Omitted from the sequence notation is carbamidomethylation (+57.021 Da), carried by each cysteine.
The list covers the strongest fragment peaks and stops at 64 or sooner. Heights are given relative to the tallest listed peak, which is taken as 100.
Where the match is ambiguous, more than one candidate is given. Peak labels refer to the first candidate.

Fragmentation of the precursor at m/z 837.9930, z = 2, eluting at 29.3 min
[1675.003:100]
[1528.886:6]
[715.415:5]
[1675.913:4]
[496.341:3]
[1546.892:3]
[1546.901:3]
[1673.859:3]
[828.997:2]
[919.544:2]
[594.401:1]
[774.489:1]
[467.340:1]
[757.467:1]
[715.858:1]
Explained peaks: 1546.892 -> y15; 594.401 -> b6; 757.467 -> b7 +Y; 715.415 -> b14^2+; 1528.886 -> b15 +V; 828.997 -> precursor-H2O^2+; 1675.003 -> precursor
Call: KGPLVVYGTEGSKIVK
How sure: probable, 90%
PTMs: none; Mass error: -0.1 ppm; Intensity explained: 87%; Order not shown by the fragments: G2-V6, G8-I14

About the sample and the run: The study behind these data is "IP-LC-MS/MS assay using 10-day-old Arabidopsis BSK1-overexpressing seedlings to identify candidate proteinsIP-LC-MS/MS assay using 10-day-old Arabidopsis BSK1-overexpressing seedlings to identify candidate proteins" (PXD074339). Sampled organism(s): Arabidopsis thaliana. Conditions of this sample: material: seedlings; time: 10 days; extract: anti-GFP immunoprecipitation. Cleavage enzyme: trypsin. Instrument used: timsTOF Pro. Fragmentation used: CID.